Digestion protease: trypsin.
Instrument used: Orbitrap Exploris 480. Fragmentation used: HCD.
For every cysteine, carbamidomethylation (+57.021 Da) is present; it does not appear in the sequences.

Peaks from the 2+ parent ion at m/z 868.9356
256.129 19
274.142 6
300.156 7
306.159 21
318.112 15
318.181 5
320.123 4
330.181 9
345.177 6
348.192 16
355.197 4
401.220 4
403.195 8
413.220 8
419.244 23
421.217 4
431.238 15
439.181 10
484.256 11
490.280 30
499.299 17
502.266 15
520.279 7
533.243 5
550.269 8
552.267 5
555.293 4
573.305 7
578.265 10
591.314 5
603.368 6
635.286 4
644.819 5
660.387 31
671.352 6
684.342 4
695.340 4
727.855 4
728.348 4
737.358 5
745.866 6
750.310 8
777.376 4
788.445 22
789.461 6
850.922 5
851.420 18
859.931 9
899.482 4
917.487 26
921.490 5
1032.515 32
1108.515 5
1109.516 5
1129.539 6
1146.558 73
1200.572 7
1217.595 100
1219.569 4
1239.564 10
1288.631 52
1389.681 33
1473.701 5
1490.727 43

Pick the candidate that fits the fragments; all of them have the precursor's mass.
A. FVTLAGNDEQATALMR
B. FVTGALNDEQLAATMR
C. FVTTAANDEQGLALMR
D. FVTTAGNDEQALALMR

(C)

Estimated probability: 0.99
Marked peaks: 306.159 [y2+], 419.244 [y3+], 490.280 [y4+], 603.368 [y5+], 660.387 [y6+], 788.445 [y7+], 917.487 [y8+], 1032.515 [y9+], 1146.558 [y10+], 1217.595 [y11+], 1288.631 [y12+], 644.819 [y12++], 1389.681 [y13+], 695.340 [y13++], 1490.727 [y14+], 745.866 [y14++], 348.192 [b3+], 520.279 [b5+], 591.314 [b6+], 899.482 [y8-H2O+], 1129.539 [y10-NH3+], 1200.572 [y11-NH3+], 1473.701 [y14-NH3+], 737.358 [y14-NH3++], 330.181 [b3-H2O+], 502.266 [b5-H2O+], 573.305 [b6-H2O+], 859.931 [parent-H2O++], 256.129 [int. TTA-H2O], 274.142 [int. TTA], 345.177 [int. TTAA]